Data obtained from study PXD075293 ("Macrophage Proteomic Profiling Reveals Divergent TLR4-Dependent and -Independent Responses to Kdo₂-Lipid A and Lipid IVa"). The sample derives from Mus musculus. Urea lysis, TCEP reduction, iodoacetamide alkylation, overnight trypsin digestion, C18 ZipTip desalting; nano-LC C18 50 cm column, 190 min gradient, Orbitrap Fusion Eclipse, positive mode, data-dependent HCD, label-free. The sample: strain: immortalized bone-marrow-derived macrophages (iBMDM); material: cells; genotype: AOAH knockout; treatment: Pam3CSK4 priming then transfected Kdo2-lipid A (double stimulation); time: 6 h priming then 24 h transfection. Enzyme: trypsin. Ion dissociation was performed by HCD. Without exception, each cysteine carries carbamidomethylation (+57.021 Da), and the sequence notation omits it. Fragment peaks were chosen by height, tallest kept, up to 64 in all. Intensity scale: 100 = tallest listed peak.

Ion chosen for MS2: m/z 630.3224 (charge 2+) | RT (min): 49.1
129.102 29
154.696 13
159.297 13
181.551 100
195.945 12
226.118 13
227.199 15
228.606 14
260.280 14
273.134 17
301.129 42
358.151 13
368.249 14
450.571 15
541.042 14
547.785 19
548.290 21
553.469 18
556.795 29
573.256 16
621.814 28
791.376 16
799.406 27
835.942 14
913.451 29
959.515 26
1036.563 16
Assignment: HYGGLTGLNKAE, probability 0.85; or none of these, probability 0.15
Modified residues: none; Chemical formula: C55H86N16O18; Calculated monoisotopic mass: 1258.6306 Da; Precursor error: -0.3 ppm; Explained intensity: 42%; Cleavages seen: 5 of 11; Termini: one end was not made by the enzyme; Stretches of unproven order: H1-Y2, G4-L8, K10-A11
Fragment annotation:
  959.52 y(10)
  301.13 b(2)
  358.15 b(3)
  799.41 b(8)
  913.45 b(9)
  556.80 b(11) 2+
  547.79 b(11)-H2O 2+
  273.13 a(2)
  621.81 prec-NH3 2+
  548.29 b(11)-H2O 2+ isotope